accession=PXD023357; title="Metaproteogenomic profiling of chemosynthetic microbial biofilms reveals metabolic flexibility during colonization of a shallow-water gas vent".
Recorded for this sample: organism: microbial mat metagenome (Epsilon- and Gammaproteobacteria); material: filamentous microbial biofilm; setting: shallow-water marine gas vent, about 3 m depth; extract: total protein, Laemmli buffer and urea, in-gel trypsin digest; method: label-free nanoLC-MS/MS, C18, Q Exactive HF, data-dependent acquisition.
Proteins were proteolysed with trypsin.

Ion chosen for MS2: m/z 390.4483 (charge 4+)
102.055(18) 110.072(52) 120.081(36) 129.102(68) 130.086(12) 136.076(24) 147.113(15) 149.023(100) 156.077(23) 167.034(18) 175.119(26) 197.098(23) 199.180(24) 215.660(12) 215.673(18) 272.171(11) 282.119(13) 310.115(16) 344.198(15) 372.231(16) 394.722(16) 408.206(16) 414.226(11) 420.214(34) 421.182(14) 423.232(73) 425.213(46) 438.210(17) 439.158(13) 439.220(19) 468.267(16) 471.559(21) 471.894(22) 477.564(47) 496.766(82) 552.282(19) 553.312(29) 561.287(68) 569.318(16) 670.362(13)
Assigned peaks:
* 175.119 = y1
* 272.171 = y2
* 344.198 = y6++
* 394.722 = y7++
* 423.232 = y8++
* 496.766 = y9++
* 561.287 = y10++
* 420.214 = y11+++
* 439.220 = y12+++
* 477.564 = y13+++
* 438.210 = b4
* 468.267 = y4-NH3
* 569.318 = y5-NH3
* 670.362 = y6-NH3
* 414.226 = y8-H2O++
* 552.282 = y10-H2O++
* 421.182 = b4-NH3
* 310.115 = internal-N(+0.98)GH
* 439.158 = internal-N(+0.98)GHE
* 102.055 = immonium E
* 110.072 = immonium H
* 120.081 = immonium F
Proposed peptide: KN(+0.98)GHEFGTTTGRPR
Match probability: 95%
Modifications: deamidation on N2; Calculated mass: 1557.7648 Da; Error: -0.5 ppm; Bonds covered: 10 of 13; Neutral mass: 1557.764 Da; Residues whose order the peaks leave open: T9-R12